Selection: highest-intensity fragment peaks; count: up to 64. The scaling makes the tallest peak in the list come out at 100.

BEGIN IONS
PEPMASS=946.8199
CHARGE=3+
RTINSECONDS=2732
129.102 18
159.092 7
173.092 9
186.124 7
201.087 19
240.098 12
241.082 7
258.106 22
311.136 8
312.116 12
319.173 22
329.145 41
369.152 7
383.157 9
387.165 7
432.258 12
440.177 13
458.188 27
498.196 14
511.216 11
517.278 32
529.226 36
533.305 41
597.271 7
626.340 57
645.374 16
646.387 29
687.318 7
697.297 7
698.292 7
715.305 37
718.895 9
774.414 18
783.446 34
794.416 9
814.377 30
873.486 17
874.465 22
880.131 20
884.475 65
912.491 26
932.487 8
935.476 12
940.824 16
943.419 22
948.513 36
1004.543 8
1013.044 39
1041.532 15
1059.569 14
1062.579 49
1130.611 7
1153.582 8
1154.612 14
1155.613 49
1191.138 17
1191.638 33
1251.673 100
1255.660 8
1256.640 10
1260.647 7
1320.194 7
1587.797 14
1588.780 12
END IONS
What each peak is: 159.09 W immonium, 173.09 a2, 186.12 GK internal, 201.09 b2, 258.11 Q[Deamidated]Q internal, 311.14 b3-18, 312.12 b3-17, 319.17 y3, 329.15 b3, 387.17 EAW internal, 432.26 y4, 440.18 b4-18, 458.19 b4, 511.22 b5-18, 517.28 PSFGK internal, 529.23 b5, 533.31 y5, 626.34 y11^2, 646.39 y6, 697.30 b6-18, 715.31 b6, 718.90 y13^2, 783.45 y7, 814.38 b7, 880.13 y23^3, 884.48 y16^2, 912.49 y8, 940.82 precursor-18^3, 943.42 b8, 948.51 y17^2, 1004.54 y18-17^2, 1013.04 y18^2, 1041.53 y9, 1062.58 y19^2, 1153.58 b20^2, 1154.61 y10, 1155.61 y20^2, 1191.14 y21^2, 1191.64 y21^2 isotope, 1251.67 y11, 1255.66 y22^2, 1260.65 b22^2, 1587.80 b14
Candidates:
1. AQ[Deamidated]QEAWVEKPSFGKPLEEHLTISGR	98%
Modified residues: deamidation on Q2; Elemental formula: C127H196N34O40; Explained intensity: 82%; Taxon: Homo sapiens; Observed mass: 2837.438 Da

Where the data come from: Biological source: Homo sapiens. Enzyme: trypsin. Fragmentation was carried out by HCD.